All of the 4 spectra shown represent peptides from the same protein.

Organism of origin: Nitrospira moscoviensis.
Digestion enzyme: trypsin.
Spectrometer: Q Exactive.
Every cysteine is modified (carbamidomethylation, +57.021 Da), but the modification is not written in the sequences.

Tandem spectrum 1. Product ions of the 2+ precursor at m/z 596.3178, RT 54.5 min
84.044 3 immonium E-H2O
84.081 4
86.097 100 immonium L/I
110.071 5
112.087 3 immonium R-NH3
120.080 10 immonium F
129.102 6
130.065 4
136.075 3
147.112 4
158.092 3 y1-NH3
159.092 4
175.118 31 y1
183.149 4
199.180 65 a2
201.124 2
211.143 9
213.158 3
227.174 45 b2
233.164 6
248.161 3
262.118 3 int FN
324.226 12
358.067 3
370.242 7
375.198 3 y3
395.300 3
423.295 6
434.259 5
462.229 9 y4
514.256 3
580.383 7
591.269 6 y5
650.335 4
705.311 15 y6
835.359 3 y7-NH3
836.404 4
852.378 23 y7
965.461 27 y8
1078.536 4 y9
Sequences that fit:
1. ILLFNESAER (confidence 99%)

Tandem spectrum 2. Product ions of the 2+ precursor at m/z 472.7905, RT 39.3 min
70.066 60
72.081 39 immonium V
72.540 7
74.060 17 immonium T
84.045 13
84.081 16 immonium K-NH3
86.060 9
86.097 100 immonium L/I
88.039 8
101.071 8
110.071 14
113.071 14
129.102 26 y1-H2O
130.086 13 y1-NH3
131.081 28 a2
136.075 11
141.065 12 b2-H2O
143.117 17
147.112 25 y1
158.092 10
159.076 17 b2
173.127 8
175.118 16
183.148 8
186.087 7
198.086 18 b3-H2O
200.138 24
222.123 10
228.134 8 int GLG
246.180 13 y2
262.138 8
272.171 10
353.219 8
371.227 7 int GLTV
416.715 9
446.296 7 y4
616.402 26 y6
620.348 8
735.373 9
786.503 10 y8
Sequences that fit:
1. GTGLGLTVVK (confidence 99%)

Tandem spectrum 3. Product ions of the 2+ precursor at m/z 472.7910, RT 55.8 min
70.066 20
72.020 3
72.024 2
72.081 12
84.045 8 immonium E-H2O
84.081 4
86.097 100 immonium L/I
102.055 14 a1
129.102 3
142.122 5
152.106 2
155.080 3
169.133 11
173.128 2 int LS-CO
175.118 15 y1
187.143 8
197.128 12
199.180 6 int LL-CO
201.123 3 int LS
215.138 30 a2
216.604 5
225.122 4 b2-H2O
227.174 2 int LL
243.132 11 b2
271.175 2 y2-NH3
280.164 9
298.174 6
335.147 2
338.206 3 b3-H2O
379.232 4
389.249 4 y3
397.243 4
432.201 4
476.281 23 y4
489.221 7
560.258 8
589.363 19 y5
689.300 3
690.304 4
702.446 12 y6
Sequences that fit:
1. ELLLSTLR (confidence 99%)
Probably co-isolated: LTPVTVIEAGPCR, 3+, precursor 471.59. Ions: 335.147 -> y2 | 432.201 -> y3 | 489.221 -> y4 | 560.258 -> y5 | 689.300 -> y6

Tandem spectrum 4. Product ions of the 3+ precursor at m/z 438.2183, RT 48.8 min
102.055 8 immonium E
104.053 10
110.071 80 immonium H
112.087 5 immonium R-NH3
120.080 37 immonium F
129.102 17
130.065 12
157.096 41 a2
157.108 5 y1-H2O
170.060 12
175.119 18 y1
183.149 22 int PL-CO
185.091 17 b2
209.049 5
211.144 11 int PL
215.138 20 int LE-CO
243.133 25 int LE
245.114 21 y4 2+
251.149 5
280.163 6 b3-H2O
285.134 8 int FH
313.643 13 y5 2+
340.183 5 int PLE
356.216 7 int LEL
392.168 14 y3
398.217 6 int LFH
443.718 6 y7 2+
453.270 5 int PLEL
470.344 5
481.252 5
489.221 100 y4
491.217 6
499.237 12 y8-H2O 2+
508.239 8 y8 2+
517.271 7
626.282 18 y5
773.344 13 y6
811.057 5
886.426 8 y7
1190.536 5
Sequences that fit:
1. SPLELFHPGCR (confidence 99%)

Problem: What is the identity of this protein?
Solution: histidine kinase (NITMOv2_3991, A0A0K2GHE1).

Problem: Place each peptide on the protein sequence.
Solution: ELLLSTLR (152-159), ILLFNESAER (180-189), SPLELFHPGCR (331-341), GTGLGLTVVK (591-600).

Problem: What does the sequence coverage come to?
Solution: 6% of the protein: 39 of 637 residues.